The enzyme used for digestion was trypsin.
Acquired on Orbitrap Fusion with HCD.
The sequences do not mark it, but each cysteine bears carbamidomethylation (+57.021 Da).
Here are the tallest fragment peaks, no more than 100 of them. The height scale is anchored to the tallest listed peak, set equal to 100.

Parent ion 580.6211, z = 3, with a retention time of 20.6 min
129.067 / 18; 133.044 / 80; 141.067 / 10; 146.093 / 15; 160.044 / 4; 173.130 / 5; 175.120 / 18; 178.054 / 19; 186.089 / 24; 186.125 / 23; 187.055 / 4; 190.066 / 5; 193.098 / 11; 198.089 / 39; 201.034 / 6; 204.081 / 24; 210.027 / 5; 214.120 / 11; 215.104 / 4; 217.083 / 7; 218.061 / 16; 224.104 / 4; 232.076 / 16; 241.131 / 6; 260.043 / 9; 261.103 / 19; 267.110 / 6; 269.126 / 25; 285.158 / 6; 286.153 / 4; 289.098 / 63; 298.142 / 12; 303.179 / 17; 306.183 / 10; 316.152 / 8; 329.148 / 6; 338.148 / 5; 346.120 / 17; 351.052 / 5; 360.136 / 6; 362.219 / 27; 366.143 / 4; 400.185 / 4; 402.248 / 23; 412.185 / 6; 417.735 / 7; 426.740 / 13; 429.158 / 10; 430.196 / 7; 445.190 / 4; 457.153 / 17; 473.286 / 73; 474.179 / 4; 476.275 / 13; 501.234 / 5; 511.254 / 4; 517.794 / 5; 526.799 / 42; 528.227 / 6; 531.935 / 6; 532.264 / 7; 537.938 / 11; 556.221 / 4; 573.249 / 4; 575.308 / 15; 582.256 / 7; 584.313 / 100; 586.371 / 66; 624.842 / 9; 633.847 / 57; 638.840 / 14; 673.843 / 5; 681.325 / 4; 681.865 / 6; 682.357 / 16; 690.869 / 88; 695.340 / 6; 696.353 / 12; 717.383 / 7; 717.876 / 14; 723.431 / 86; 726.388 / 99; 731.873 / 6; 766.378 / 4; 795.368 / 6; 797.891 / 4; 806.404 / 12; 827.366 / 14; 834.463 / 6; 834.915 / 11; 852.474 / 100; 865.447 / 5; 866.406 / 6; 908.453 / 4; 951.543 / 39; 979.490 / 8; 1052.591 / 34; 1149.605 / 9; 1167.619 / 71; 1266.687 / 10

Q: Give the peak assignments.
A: 175.120 is y(1), 303.179 is y(2), 402.248 is y(3), 473.286 is y(4), 586.371 is y(5), 723.431 is y(6), 362.219 is y(6)^2, 852.474 is y(7), 426.740 is y(7)^2, 951.543 is y(8), 476.275 is y(8)^2, 1052.591 is y(9), 526.799 is y(9)^2, 1167.619 is y(10), 584.313 is y(10)^2, 1266.687 is y(11), 633.847 is y(11)^2, 690.869 is y(12)^2, 726.388 is y(13)^2, 806.404 is y(14)^2, 537.938 is y(14)^3, 834.915 is y(15)^2, 129.067 is b(2), 289.098 is b(3), 360.136 is b(4), 474.179 is b(5), 573.249 is b(6), 286.153 is y(2)-NH3, 834.463 is y(7)-H2O, 417.735 is y(7)-H2O^2, 517.794 is y(9)-H2O^2, 1149.605 is y(10)-H2O, 575.308 is y(10)-H2O^2, 624.842 is y(11)-H2O^2, 681.865 is y(12)-H2O^2, 682.357 is y(12)-NH3^2, 717.383 is y(13)-H2O^2, 717.876 is y(13)-NH3^2, 797.891 is y(14)-NH3^2, 457.153 is b(5)-NH3, 556.221 is b(6)-NH3, 261.103 is a(3), 186.089 is int(AN), 186.125 is int(NV-CO), 190.066 is int(GC-CO), 204.081 is int(CA-CO), 214.120 is int(NV), 215.104 is int(VD), 217.083 is int(DT), 218.061 is int(GC), 232.076 is int(CA), 267.110 is int(EH), 285.158 is int(ANV), 298.142 is int(VDT-H2O), 316.152 is int(VDT), 329.148 is int(NVD), 346.120 is int(CAN), 400.185 is int(ANVD), 430.196 is int(NVDT), 445.190 is int(CANV), 133.044 is imm(C(cam))

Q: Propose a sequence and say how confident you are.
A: AGCANVDTVEHLAVQR (prob. 99%)